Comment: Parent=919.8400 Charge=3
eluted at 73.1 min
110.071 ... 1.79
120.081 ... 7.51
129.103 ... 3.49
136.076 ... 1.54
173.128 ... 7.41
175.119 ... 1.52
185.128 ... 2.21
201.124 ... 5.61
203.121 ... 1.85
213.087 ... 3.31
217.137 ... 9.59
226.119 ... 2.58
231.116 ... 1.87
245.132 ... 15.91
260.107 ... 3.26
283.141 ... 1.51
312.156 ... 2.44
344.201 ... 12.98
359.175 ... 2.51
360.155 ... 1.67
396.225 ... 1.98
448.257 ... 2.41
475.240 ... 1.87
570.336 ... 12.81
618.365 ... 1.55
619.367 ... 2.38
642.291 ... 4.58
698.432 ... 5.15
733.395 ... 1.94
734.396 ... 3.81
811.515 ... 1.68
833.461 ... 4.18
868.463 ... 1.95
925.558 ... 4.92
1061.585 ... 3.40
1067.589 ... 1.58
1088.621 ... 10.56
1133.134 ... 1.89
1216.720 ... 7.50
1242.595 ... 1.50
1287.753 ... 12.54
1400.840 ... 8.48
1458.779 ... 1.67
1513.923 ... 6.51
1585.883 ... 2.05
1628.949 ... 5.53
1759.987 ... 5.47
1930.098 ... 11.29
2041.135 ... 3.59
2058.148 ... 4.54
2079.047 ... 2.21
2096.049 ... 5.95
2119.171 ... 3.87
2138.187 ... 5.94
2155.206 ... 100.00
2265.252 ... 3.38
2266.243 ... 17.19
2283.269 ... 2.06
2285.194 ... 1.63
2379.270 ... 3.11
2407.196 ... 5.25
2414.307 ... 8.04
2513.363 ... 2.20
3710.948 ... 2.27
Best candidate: MLVMQPQGLMDIIAKYNIKPGAVAR (secure, 99%)
Calculated monoisotopic mass: 2756.4904 Da | Error: +2.8 ppm | Matched intensity: 78% | Bond coverage: 18 of 24 | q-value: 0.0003 | Measured neutral mass: 2756.498 Da | Order not fixed by the main ion series: M1-L2, G8-L9, P20-A24
Labelled peaks: 2155.206 is y20, 2266.243 is y21-NH3, 245.132 is b2, 344.201 is b3, 570.336 is y6, 1287.753 is y12, 1930.098 is y18, 1088.621 is y10, 217.137 is a2, 1400.840 is y13, 2414.307 is y22, 1216.720 is y11, 1513.923 is y14, 2138.187 is y20-NH3, 1628.949 is y15, 1759.987 is y16, 698.432 is y7, 925.558 is y9, 642.291 is int(PQGLMD), 2058.148 is y19, 2041.135 is y19-NH3, 2265.252 is y21-H2O, 260.107 is int(MQ), 226.119 is int(QP), 359.175 is int(VMQ), 185.128 is int(IA), 2513.363 is y23, 2283.269 is y21, 396.225 is int(PQGL), 1133.134 is y21-H2O++, 231.116 is int(VM), 475.240 is b4, 203.121 is int(VM-CO), 811.515 is y8, 136.076 is Y immonium, 175.119 is y1, 283.141 is int(PQG)

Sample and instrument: Enzyme: trypsin. What were the spectra measured on? Orbitrap Exploris 480.